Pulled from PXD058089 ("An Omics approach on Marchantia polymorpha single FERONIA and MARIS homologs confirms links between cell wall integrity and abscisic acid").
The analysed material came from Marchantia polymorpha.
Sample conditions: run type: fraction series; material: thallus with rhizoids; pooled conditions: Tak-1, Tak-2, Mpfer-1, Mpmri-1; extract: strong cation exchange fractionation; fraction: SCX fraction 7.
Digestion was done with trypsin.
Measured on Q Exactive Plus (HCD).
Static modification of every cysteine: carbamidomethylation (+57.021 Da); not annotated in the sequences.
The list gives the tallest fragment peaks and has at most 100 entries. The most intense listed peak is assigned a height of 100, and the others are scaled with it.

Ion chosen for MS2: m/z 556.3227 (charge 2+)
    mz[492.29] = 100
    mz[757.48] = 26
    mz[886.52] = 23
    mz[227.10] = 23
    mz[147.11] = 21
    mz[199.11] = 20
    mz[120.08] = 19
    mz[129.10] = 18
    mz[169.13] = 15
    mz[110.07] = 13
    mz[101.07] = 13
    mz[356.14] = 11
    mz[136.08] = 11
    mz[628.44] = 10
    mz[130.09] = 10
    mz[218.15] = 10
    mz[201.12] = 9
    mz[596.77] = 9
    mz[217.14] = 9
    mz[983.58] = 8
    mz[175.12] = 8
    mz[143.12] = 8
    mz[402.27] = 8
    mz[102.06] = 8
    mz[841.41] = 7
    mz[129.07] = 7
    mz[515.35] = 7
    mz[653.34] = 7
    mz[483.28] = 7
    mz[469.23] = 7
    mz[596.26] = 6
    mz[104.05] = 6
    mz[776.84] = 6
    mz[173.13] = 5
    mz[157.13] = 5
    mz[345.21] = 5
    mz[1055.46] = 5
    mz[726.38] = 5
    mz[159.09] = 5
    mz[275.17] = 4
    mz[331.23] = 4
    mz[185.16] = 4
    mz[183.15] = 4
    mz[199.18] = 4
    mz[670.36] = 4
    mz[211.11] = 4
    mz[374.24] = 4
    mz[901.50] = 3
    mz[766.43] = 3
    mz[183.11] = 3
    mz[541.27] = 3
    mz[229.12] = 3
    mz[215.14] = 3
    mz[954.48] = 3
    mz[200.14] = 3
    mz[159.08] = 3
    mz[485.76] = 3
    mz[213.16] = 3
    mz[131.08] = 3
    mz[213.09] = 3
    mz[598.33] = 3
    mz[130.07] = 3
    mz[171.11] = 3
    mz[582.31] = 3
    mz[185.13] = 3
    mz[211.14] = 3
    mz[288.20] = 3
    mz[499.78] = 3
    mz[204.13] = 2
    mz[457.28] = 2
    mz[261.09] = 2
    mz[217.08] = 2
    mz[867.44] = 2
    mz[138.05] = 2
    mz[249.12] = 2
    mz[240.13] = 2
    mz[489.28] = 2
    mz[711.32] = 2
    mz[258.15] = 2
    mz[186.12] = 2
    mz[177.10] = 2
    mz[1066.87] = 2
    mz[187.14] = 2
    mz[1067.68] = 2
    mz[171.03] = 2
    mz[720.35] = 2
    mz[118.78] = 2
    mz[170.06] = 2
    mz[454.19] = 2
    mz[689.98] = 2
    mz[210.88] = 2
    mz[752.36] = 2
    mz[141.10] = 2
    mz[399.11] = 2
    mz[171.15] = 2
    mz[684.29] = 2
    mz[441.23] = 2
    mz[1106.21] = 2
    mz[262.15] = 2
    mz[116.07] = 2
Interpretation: GAPEEILALAK [high, 99%]
Modifications: none
Elemental formula: C50H86N12O16
Calculated monoisotopic mass: 1110.6285 Da
Explained intensity: 48%
Neutral mass: 1110.631 Da
Fragment ions: 147.11: y1, 218.15: y2, 331.23: y3, 402.27: y4, 515.35: y5, 628.44: y6, 757.48: y7, 886.52: y8, 983.58: y9, 492.29: y9^2, 129.07: b2, 129.10: y1-H2O, 130.09: y1-NH3, 200.14: y2-H2O, 201.12: y2-NH3, 483.28: y9-H2O^2, 101.07: a2, 356.14: internal-PEE, 469.23: internal-PEEI, 582.31: internal-PEEIL, 653.34: internal-PEEILA, 102.06: Imm-E